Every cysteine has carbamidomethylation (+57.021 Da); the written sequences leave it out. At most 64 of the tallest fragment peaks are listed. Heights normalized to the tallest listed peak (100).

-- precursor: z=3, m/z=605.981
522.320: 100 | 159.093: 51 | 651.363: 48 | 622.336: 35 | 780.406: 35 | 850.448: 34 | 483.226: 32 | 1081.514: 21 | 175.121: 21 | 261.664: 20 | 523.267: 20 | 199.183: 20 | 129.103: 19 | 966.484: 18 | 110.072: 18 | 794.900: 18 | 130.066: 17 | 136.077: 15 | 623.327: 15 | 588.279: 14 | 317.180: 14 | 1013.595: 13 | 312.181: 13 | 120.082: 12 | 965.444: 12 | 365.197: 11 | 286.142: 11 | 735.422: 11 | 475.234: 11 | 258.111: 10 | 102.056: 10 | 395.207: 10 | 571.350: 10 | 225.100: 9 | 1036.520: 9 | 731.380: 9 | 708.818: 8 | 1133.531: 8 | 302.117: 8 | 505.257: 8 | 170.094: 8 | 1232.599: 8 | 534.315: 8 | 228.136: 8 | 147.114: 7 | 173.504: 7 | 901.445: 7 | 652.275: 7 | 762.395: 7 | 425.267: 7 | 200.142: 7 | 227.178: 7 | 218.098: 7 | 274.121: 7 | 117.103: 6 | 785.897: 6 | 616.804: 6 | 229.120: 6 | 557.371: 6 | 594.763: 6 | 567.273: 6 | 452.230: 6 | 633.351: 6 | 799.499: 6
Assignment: VQHSAVIDWEEPIHR - near certain
Modified residues: none; Bond coverage: 13 of 14; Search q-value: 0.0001; From protein: Alpha-ketoglutarate-dependent sulfonate dioxygenase (JLP1, Q12358); Species: Saccharomyces cerevisiae
Identified fragments: {"522.320": "y4", "159.093": "imm. W", "651.363": "y5", "622.336": "b6", "780.406": "y6", "850.448": "b8", "1081.514": "y8", "175.121": "y1", "261.664": "y4^2", "523.267": "b5", "966.484": "y7", "110.072": "imm. H", "794.900": "y13^2", "317.180": "y5-H2O^2", "312.181": "y2", "365.197": "b3", "735.422": "b7", "475.234": "y7-NH3^2", "102.056": "imm. E", "395.207": "int HSAV", "225.100": "int HS", "302.117": "int DW", "505.257": "b5-H2O", "228.136": "b2", "762.395": "y6-H2O", "425.267": "y3", "200.142": "a2", "274.121": "int DW-CO", "785.897": "y13-H2O^2", "229.120": "int ID", "452.230": "b4", "633.351": "y5-H2O"}

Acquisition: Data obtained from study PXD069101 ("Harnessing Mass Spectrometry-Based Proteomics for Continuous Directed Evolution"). Sample: Saccharomyces cerevisiae. The sample: method: nano C18 LC, Orbitrap Fusion DDA, label-free. Digestion: trypsin. Fragmentation = HCD.